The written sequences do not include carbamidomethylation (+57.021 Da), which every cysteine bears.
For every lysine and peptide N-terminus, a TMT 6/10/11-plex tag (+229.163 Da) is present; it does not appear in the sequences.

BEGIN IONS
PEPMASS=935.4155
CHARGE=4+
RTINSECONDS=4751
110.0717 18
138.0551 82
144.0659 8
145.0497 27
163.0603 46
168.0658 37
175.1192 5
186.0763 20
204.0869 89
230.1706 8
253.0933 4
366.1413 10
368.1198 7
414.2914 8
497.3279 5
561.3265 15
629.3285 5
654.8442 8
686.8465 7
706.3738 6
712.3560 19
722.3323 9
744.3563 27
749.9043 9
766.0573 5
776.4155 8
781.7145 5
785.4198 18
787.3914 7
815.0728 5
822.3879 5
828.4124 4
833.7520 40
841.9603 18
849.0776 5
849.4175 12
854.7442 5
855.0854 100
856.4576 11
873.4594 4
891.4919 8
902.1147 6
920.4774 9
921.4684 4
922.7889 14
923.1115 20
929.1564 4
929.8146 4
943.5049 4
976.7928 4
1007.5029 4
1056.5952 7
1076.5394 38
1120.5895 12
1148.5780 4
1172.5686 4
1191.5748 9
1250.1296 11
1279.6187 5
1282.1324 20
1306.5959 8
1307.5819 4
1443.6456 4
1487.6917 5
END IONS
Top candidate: ALM[Oxidation]PFDSLHDDPCLLTN[Glycan:HexNAc2Hex6]R
Confidence: 0.90
Modified residues: oxidation on M3 and an N-glycan of composition HexNAc2Hex6 on N17
Molecular formula: C151[13C]4H249N28[15N]O72S2
Mass error: +1.8 ppm
Explained intensity: 57%
Protein match: Myeloperoxidase (Mpo, P11247)
Location: 349-366
Measured neutral mass: 3737.633 Da
Residues the ladder does not order: A1-L2, P4-D6, C13-N17
Peaks accounted for: imm. H at 110.0717 | ox HexNAc fragment at 138.0551 | ox HexNAc fragment at 144.0659 | ox HexNAc-2H2O at 168.0658 | y1 at 175.1192 | ox HexNAc-H2O at 186.0763 | ox HexNAc at 204.0869 | intact tag at 230.1706 | internal HD at 253.0933 | ox HexHexNAc at 366.1413 | internal HDD at 368.1198 | b2 at 414.2914 | b3-CH4SO at 497.3279 | b3 at 561.3265 | b9^2+ at 629.3285 | b10^2+ at 686.8465 | b11^2+ at 744.3563 | y6 at 776.4155 | Y0^3+ at 787.3914 | Y1^3+ at 855.0854 | y7 at 873.4594 | b6 at 920.4774 | b7-CH4SO at 943.5049 | Y3^3+ at 976.7928 | b7 at 1007.5029 | b8-CH4SO at 1056.5952 | b8 at 1120.5895 | Y1^2+ at 1282.1324 | b11 at 1487.6917

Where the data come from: The material is from Mus musculus. The proteins had been digested by trypsin. The experiment used Q Exactive as its mass spectrometer.